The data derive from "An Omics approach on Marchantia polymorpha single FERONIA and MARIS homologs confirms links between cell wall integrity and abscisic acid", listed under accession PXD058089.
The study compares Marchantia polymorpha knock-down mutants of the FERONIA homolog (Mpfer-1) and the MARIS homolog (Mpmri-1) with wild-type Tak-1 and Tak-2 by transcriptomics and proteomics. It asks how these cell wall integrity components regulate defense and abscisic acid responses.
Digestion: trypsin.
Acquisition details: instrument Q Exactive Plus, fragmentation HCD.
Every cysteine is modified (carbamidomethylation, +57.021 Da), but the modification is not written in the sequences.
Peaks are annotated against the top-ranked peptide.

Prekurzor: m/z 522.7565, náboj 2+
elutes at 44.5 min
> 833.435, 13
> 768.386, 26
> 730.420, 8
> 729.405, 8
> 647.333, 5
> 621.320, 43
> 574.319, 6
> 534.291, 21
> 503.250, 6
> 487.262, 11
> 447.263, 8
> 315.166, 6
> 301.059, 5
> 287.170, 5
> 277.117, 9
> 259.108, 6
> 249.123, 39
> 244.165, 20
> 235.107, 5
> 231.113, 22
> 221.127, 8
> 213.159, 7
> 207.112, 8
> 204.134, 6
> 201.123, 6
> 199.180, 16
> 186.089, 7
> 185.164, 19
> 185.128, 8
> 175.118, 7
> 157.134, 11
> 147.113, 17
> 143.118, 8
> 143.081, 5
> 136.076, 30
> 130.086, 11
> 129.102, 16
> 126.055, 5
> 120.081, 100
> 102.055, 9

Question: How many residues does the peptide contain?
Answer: The peptide is 10 residues long.

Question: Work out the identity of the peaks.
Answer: 147.11 y1, 447.26 y5, 534.29 y6, 621.32 y7, 768.39 y8, 277.12 b2, 129.10 y1-H2O, 130.09 y1-NH3, 259.11 b2-H2O, 102.06 a1, 249.12 a2, 207.11 internal FS-CO, 235.11 internal FS, 120.08 imm. F

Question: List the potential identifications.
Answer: EFFSSGSGVK
Est. probability: 90%

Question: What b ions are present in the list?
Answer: b2.

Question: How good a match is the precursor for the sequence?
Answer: The computed m/z is 522.7535; the error is therefore +5.8 ppm.

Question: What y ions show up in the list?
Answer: y1, y5, y6, y7 and y8.

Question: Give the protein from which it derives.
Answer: RRM domain-containing protein (AXG93_424s1030, A0A176WBG2), residues 703 to 712.